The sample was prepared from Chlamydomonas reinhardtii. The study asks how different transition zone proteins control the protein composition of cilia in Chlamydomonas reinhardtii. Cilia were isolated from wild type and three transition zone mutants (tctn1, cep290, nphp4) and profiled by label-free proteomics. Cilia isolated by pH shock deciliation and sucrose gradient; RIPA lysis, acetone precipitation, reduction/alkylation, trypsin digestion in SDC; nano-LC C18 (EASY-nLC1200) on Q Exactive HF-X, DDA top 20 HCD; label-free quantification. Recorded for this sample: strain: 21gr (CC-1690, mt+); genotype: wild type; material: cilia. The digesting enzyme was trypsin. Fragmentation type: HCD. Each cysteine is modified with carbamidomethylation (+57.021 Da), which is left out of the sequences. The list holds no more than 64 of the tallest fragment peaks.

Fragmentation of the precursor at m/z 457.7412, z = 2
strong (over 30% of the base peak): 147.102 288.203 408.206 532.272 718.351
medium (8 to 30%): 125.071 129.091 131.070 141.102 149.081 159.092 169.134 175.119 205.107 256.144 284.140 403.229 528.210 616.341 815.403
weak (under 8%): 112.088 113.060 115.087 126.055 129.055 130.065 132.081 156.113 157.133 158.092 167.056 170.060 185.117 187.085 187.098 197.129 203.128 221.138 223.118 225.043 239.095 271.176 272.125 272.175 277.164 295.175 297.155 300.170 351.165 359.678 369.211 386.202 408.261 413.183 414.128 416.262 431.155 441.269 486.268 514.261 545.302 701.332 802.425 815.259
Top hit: VPWEDLR 99%
Modifications: none
Error: +2.3 ppm
Intensity explained: 60%
Backbone bonds with an ion: 6 of 6
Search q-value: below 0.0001
Observed mass: 913.468 Da
Order not fixed by the main ion series: none
Peak assignments: 112.088 (immonium R-NH3); 158.092 (y1-NH3); 159.092 (immonium W); 169.134 (a2); 175.119 (y1); 197.129 (b2); 256.144 (internal PW-CO); 271.176 (y2-NH3); 284.140 (internal PW); 288.203 (y2); 351.165 (y5-NH3^2); 359.678 (y5^2); 386.202 (y3-NH3); 403.229 (y3); 408.206 (y6^2); 413.183 (internal PWE); 431.155 (internal WED); 514.261 (y4-H2O); 528.210 (internal PWED); 532.272 (y4); 701.332 (y5-NH3); 718.351 (y5); 815.403 (y6)